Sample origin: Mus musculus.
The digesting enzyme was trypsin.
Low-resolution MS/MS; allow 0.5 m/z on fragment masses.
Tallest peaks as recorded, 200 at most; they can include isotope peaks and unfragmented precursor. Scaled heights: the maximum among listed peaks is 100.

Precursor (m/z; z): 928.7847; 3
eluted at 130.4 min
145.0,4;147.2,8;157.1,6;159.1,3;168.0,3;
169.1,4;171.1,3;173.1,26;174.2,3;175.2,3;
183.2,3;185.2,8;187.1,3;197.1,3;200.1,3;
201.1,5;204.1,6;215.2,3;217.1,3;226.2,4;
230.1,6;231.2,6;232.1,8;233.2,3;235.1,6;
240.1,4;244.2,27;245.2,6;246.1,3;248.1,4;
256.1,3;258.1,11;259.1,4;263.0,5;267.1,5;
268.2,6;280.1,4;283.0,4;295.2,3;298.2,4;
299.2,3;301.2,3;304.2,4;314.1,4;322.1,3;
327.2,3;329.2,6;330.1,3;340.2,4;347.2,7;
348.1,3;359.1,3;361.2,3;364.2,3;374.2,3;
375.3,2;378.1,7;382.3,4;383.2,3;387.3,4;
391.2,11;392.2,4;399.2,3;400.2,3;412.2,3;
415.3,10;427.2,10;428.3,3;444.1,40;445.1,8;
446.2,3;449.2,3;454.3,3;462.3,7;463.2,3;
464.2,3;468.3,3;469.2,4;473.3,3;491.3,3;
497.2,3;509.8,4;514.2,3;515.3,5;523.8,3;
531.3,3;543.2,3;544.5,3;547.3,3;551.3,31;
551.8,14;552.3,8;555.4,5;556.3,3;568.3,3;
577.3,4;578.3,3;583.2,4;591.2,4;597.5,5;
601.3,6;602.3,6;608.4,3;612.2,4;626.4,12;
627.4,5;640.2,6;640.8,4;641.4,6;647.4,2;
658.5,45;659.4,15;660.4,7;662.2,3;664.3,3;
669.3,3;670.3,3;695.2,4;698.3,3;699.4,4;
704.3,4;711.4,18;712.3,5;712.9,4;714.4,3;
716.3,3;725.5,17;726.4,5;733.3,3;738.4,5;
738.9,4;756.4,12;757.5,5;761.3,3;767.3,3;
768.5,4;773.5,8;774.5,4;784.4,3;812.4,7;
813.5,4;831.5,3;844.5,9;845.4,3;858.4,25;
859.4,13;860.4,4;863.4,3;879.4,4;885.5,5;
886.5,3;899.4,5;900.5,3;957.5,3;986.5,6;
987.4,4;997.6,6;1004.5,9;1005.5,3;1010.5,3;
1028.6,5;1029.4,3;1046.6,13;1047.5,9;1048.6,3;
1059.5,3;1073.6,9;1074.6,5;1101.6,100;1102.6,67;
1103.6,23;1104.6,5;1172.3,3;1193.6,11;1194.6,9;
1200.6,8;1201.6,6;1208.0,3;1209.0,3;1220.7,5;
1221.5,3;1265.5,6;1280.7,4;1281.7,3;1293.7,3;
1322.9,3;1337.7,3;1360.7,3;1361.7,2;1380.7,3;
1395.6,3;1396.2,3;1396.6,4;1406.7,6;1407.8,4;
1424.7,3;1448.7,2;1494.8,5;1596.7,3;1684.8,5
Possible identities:
  SPLEKAVSSFFSGSC[Carbamidomethyl]VPC[Carbamidomethyl]ADPVAFPK (99%)
Calculated mass: 2783.3299 Da | Error: +0.9 ppm | Matched intensity: 47% | Bonds covered: 23 of 25
Peak identities: 147.2 -> y1 +K; 244.2 -> y2 +P; 391.2 -> y3 +F; 462.3 -> y4 +A; 232.1 -> y4++; 658.5 -> y6 +PV; 773.5 -> y7 +D; 844.5 -> y8 +A; 1004.5 -> y9 +C[Carbamidomethyl]; 1101.6 -> y10 +P; 551.3 -> y10++; 1200.6 -> y11 +V; 1360.7 -> y12 +C[Carbamidomethyl]; 185.2 -> b2 +SP; 298.2 -> b3 +L; 427.2 -> b4 +E; 555.4 -> b5 +K; 626.4 -> b6 +A; 725.5 -> b7 +V; 812.4 -> b8 +S; 899.4 -> b9 +S; 1046.6 -> b10 +F; 1193.6 -> b11 +F; 1280.7 -> b12 +S; 1337.7 -> b13 +G; 1424.7 -> b14 +S; 444.1 -> y4-H2O; 756.4 -> y7-NH3; 157.1 -> a2; 392.2 -> y3 M+1; 428.3 -> b4 M+1; 445.1 -> y4-H2O M+1; 463.2 -> y4 M+1; 627.4 -> b6 M+1; 659.4 -> y6 M+1; 726.4 -> b7 M+1; 757.5 -> y7-NH3 M+1; 774.5 -> y7 M+1; 813.5 -> b8 M+1; 845.4 -> y8 M+1; 900.5 -> b9 M+1; 1005.5 -> y9 M+1; 1047.5 -> b10 M+1; 1102.6 -> y10 M+1; 1194.6 -> b11 M+1; 1201.6 -> y11 M+1; 1281.7 -> b12 M+1; 1361.7 -> y12 M+1